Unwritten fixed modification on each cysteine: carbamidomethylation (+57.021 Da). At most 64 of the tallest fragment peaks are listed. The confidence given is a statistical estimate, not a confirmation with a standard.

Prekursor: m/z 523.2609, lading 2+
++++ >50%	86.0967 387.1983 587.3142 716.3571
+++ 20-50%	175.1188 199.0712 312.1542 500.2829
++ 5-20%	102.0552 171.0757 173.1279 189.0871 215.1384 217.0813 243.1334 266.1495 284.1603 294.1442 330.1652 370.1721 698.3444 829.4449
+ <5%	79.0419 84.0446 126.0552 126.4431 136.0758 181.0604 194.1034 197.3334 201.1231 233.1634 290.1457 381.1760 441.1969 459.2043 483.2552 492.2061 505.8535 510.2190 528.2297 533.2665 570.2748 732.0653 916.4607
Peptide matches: {"ESLESLPDR": "almost certain"}
PTMs: none; Chemical formula: C43H72N12O18; Monoisotopic mass: 1044.5088 Da; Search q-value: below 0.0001; Protein: DNA mismatch repair protein HSM3 N-terminal domain-containing protein (SMACR_09050, A0A8S8ZKG2); Location: 402-410; Species: Sordaria macrospora; Residues the ladder does not order: E1-S2
Labelled peaks:
84.0446: imm E-18
86.0967: imm L/I
102.0552: a1
173.1279: SL-28 internal
175.1188: y1
189.0871: a2
199.0712: b2-18
201.1231: SL internal
215.1384: LE-28 internal
217.0813: b2
243.1334: LE internal
290.1457: y2
312.1542: b3-18
330.1652: b3
370.1721: y3-17
387.1983: y3
441.1969: b4-18
459.2043: b4
483.2552: y4-17
500.2829: y4
528.2297: b5-18
587.3142: y5
698.3444: y6-18
716.3571: y6
829.4449: y7

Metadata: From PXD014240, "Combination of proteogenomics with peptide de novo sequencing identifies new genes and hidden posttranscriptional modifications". Source species: Sordaria macrospora. Recorded for this sample: strain: R19027 (wild type); genotype: wild type; genome: PRJNA391581; material: mycelium; time: 7 days; medium: BMM liquid medium; method: trypsin digestion, pH 8. The enzyme used for digestion was trypsin.